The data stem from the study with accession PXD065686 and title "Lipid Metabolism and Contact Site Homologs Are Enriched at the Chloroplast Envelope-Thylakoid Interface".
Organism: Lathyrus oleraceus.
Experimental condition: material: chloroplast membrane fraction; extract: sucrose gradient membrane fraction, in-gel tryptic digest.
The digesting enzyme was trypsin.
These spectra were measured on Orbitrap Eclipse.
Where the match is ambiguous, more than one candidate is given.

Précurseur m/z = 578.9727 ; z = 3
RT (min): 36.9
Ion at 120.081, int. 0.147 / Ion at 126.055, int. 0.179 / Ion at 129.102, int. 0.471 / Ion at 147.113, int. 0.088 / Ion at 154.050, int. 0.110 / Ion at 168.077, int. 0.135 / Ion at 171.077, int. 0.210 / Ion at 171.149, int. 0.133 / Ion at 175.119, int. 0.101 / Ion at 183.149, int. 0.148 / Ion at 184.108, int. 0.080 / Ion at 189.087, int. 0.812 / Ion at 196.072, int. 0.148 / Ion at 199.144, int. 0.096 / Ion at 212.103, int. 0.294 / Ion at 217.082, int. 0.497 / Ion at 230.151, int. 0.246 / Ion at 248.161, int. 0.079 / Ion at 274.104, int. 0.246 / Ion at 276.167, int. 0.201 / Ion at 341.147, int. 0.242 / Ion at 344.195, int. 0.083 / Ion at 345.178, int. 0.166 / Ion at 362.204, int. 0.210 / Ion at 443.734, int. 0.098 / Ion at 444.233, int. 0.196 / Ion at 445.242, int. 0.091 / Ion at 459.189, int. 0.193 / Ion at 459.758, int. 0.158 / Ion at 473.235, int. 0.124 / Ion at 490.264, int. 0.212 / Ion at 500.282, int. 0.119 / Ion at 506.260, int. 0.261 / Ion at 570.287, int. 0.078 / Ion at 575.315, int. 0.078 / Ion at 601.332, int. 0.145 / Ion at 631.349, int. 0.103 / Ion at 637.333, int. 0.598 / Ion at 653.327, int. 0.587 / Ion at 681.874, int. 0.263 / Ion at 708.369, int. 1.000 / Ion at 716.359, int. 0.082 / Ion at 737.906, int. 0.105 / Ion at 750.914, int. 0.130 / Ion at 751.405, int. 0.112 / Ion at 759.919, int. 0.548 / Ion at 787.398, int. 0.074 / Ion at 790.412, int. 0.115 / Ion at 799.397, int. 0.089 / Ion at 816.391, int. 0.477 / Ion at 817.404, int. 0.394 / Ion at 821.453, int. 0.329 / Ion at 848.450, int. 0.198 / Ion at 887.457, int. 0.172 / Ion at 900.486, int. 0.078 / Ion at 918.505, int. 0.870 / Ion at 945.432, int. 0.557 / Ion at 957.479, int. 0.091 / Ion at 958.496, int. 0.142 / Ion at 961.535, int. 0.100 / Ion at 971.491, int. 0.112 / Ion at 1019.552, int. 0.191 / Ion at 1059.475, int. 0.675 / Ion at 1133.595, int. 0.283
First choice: SEGVTKNTPLAFQNTK (confidence 0.99)
Theoretical neutral mass: 1733.8948 Da | Matched intensity: 56% | Bonds covered: 14 of 15 | Precursor neutral mass: 1733.896 Da
Fragment assignments:
| m/z | ion |
|---|---|
| 120.081 | imm F |
| 129.102 | y1-H2O |
| 147.113 | y1 |
| 189.087 | a2 |
| 217.082 | b2 |
| 230.151 | y2-H2O |
| 248.161 | y2 |
| 274.104 | b3 |
| 344.195 | y3-H2O |
| 345.178 | y3-NH3 |
| 362.204 | y3 |
| 445.242 | TKNT internal |
| 459.758 | y8^2 |
| 473.235 | y4-NH3 |
| 490.264 | y4 |
| 631.349 | y11^2 |
| 637.333 | y5 |
| 681.874 | y12^2 |
| 708.369 | y6 |
| 716.359 | b7 |
| 750.914 | y14-H2O^2 |
| 751.405 | y14-NH3^2 |
| 759.919 | y14^2 |
| 799.397 | b8-H2O |
| 817.404 | b8 |
| 821.453 | y7 |
| 918.505 | y8 |
| 1019.552 | y9 |
| 1133.595 | y10 |